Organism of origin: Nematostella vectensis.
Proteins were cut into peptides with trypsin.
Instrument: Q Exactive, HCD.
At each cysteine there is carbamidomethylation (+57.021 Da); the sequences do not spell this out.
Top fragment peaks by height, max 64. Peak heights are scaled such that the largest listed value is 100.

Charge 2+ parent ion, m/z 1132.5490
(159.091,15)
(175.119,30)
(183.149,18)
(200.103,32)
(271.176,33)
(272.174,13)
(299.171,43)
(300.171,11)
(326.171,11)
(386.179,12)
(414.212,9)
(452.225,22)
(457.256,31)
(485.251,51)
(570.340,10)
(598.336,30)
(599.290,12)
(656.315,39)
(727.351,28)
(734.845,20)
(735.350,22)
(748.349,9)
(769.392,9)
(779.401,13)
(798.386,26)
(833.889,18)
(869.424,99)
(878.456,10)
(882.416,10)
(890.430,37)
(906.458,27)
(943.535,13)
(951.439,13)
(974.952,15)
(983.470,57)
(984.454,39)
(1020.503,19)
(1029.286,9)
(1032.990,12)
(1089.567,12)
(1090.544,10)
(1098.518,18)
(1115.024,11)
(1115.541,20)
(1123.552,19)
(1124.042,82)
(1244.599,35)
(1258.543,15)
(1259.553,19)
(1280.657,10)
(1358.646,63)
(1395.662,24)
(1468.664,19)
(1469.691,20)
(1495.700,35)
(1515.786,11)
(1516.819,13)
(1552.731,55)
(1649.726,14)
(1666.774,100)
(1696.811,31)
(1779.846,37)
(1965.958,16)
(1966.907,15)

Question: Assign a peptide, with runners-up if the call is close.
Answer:
  AGAVWINGHNLFDAAAGFGGYR (confidence 99%)

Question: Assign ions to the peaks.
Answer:
m/z 159.091: Imm-W
m/z 175.119: y1
m/z 200.103: b3
m/z 271.176: a4
m/z 272.174: internal WI-CO
m/z 299.171: b4
m/z 300.171: internal WI
m/z 414.212: internal WIN
m/z 452.225: y4
m/z 457.256: a5
m/z 485.251: b5
m/z 570.340: a6
m/z 598.336: b6
m/z 599.290: y5
m/z 656.315: y6
m/z 727.351: y7
m/z 748.349: y14^2
m/z 769.392: b8
m/z 798.386: y8
m/z 833.889: y16^2
m/z 869.424: y9
m/z 890.430: y17^2
m/z 906.458: b9
m/z 974.952: y18-NH3^2
m/z 983.470: y18^2
m/z 984.454: y10
m/z 1020.503: b10
m/z 1032.990: y19^2
m/z 1123.552: precursor-H2O^2
m/z 1124.042: precursor-NH3^2
m/z 1244.599: y12
m/z 1280.657: b12
m/z 1358.646: y13
m/z 1395.662: b13
m/z 1495.700: y14
m/z 1552.731: y15
m/z 1649.726: y16-NH3
m/z 1666.774: y16
m/z 1779.846: y17
m/z 1965.958: y18